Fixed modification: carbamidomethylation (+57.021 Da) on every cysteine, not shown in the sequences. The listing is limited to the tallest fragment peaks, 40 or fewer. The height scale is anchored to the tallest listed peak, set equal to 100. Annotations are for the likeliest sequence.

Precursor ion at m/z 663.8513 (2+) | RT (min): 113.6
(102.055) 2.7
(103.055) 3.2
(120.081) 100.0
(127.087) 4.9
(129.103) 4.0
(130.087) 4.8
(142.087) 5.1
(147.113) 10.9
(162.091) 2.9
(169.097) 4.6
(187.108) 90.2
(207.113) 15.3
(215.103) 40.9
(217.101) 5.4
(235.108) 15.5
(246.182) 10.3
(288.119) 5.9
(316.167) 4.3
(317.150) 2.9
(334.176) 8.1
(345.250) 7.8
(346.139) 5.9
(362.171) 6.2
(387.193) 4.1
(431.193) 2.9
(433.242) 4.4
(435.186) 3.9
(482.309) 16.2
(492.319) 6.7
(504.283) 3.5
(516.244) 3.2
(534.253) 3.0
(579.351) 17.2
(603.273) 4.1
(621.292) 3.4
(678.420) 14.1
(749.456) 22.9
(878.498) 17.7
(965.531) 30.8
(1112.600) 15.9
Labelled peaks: 102.06 E immonium | 120.08 F immonium | 129.10 y1-H2O | 130.09 y1-NH3 | 147.11 y1 | 187.11 a2 | 207.11 int(FS-CO) | 215.10 b2 | 235.11 int(FS) | 246.18 y2 | 288.12 int(SEA) | 334.18 a3 | 345.25 y3 | 362.17 b3 | 431.19 b4-H2O | 433.24 int(VSFV) | 435.19 int(FSEA) | 492.32 y4 | 579.35 y5 | 678.42 y6 | 749.46 y7 | 878.50 y8 | 965.53 y9 | 1112.60 y10
Peptide: DVFSEAVSFVVK (secure, 99%)
Molecular formula: C62H95N13O19
Precursor error: +1.0 ppm
Bonds covered: 10 of 11
Observed mass: 1325.688 Da

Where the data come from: Species: Microbacterium sp. Conditions of this sample: strain: HG3. Digestion protease: trypsin. Spectrometer: Q Exactive HF.